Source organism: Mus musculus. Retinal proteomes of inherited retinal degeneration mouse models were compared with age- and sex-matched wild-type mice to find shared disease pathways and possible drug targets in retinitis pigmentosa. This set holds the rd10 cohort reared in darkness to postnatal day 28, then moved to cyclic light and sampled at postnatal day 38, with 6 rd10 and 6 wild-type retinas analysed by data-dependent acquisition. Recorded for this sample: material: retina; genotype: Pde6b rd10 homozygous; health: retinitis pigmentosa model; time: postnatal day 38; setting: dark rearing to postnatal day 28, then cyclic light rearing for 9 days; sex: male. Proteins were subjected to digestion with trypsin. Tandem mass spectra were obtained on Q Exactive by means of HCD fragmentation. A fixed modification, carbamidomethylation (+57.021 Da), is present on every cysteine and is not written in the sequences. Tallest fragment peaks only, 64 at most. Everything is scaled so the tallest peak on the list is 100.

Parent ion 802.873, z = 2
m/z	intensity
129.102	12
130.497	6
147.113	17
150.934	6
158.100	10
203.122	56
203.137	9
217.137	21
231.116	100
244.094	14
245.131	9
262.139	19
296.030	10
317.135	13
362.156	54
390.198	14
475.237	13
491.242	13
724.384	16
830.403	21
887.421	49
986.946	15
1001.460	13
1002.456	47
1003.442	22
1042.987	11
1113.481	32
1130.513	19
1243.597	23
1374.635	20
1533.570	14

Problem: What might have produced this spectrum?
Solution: {"MVMIQDGPQNTGADK": "99%"}

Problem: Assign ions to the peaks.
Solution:
129.102,y1-H2O+
147.113,y1+
203.122,a2+
217.137,int MI-CO
231.116,b2+
244.094,int QD
245.131,int MI
262.139,y2+
362.156,b3+
390.198,y4+
475.237,b4+
491.242,y5+
830.403,y8+
887.421,y9+
1002.456,y10+
1113.481,y11-NH3+
1130.513,y11+
1243.597,y12+
1374.635,y13+

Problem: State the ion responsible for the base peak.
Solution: That peak, m/z 231.116, is b2+: the first 2 residues (MV), charge 1+.